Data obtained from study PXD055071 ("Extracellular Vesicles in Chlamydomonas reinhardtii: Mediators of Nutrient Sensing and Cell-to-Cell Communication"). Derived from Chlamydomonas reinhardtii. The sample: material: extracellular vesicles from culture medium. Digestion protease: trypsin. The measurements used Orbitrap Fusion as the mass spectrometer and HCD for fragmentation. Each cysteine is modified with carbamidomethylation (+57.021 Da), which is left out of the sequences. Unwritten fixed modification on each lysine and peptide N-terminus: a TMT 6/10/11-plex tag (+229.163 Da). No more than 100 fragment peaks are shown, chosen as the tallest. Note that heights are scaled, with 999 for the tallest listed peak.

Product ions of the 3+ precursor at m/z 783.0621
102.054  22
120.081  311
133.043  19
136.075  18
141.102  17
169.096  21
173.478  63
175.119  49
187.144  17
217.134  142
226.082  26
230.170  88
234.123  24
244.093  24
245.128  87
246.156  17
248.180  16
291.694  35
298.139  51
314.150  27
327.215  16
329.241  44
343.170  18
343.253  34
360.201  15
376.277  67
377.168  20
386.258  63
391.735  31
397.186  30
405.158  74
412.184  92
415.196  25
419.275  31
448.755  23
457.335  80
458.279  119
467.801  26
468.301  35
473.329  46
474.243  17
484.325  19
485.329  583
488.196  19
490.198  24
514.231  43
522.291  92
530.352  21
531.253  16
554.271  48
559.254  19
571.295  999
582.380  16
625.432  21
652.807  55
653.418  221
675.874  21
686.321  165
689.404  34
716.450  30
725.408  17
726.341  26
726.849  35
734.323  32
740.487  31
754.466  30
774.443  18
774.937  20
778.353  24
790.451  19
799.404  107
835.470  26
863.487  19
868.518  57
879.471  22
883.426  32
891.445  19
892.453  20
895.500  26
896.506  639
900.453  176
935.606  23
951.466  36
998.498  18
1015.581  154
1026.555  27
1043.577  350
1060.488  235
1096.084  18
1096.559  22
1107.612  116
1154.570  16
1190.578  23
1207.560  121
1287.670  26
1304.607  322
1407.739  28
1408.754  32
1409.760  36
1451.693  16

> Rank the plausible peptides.
VGVPAENFPFCTIDPNNAR
Estimated confidence: almost certain

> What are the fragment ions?
175.119 y1, 246.156 y2, 360.201 y3, 474.243 y4, 571.295 y5, 686.321 y6, 799.404 y7, 900.453 y8, 1060.488 y9, 1207.560 y10, 1304.607 y11, 652.807 y11^2, 1451.693 y12, 726.341 y12^2, 329.241 b1, 386.258 b2, 485.329 b3, 582.380 b4, 653.418 b5, 896.506 b7, 1043.577 b8, 343.170 y3-NH3, 554.271 y5-NH3, 883.426 y8-NH3, 879.471 b7-NH3, 1026.555 b8-NH3, 457.335 a3, 1015.581 a8, 141.102 internal PA-CO, 169.096 internal PA, 217.134 internal FP-CO, 226.082 internal EN-H2O, 244.093 internal EN, 245.128 internal FP, 298.139 internal PAE, 397.186 internal PNNA, 405.158 internal PFC, 412.184 internal PAEN, 490.198 internal CTID, 559.254 internal PAENF, 734.323 internal PFCTID, 102.054 imm E, 120.081 imm F, 133.043 imm C(cam), 230.170 cleaved tag, 726.849 y12^2 iso1

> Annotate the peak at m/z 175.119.
Ion: y1. m/z: 175.119. Corresponds to the last residue (R), charge 1+.

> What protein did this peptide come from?
Obg-like ATPase 1 (CHLRE_02g104900v5, A8I495), residues 44 to 62.

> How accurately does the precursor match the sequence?
Computed m/z 783.0616, giving +0.6 ppm error.